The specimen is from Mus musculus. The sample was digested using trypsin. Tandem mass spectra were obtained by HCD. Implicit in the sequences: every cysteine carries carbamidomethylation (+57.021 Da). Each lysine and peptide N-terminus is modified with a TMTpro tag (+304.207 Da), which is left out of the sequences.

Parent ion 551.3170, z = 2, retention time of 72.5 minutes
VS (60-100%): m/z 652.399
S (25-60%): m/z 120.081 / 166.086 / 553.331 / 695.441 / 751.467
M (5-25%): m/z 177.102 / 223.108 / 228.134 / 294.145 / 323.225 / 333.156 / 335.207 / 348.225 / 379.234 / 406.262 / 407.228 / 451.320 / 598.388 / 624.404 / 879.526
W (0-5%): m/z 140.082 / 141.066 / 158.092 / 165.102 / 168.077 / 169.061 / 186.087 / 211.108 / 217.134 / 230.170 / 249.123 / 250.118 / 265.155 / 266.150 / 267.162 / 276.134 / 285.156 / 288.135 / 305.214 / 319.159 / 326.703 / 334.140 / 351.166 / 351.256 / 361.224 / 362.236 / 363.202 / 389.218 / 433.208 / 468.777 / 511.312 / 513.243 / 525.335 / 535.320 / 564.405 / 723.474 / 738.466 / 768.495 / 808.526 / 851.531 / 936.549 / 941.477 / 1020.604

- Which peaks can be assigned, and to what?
  652.399 [b(3)]; 751.467 [b(4)]; 553.331 [b(2)]; 166.086 [y(1)]; 120.081 [Imm-F]; 333.156 [y(3)-H2O]; 223.108 [y(2)]; 624.404 [a(3)]; 228.134 [internal-VQ]; 879.526 [b(5)]; 406.262 [b(1)]; 723.474 [a(4)]; 186.087 [internal-QG]; 334.140 [y(3)-NH3]; 351.166 [y(3)]; 535.320 [b(2)-H2O]; 936.549 [b(6)]; 305.214 [cleaved tag]; 851.531 [a(5)]; 525.335 [a(2)]; 285.156 [internal-VQG]; 158.092 [internal-QG-CO]; 433.208 [y(4)-NH3]

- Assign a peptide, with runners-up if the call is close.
  TFVVQGF
Match probability: 0.99

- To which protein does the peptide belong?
  Glutamate dehydrogenase 1, mitochondrial (Glud1, P26443), residues 303 to 309.